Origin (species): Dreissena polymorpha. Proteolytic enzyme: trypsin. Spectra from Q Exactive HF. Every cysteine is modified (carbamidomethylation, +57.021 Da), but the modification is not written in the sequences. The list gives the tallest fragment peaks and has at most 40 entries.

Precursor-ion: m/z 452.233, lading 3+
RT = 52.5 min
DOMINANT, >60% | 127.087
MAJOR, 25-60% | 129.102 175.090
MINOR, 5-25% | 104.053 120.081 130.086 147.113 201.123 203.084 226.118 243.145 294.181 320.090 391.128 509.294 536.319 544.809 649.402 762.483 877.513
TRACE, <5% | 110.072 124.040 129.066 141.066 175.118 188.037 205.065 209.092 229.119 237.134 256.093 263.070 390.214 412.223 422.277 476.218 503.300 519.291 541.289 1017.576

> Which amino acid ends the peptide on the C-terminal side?
Lysine, K.

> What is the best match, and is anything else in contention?
AMAGM[Oxidation]DLINKFK
Confidence: 99%

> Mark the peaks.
[(104.05, "Imm-M"), (120.08, "Imm-F"), (129.07, "internal-AG"), (129.10, "y1-H2O"), (130.09, "y1-NH3"), (147.11, "y1"), (175.09, "a2"), (201.12, "internal-DL-CO"), (203.08, "b2"), (205.07, "internal-GM[Oxidation]"), (229.12, "internal-DL"), (243.15, "internal-NK"), (263.07, "internal-M[Oxidation]D"), (294.18, "y2"), (320.09, "internal-GM[Oxidation]D"), (390.21, "internal-NKF"), (391.13, "internal-AGM[Oxidation]D"), (422.28, "y3"), (503.30, "internal-INKF"), (519.29, "y4-NH3"), (536.32, "y4"), (541.29, "y9 2+"), (649.40, "y5"), (762.48, "y6"), (877.51, "y7"), (1017.58, "y9-CH4SO")]

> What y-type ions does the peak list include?
y1, y2, y3, y4, y5, y6, y7 and y9.

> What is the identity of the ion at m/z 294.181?
m/z 294.181 is y2: the last 2 residues (FK), charge 1+.

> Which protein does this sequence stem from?
Vitellogenin domain-containing protein (DPMN_192633, A0A9D4BFA6), residues 853 to 864.

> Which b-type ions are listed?
b2.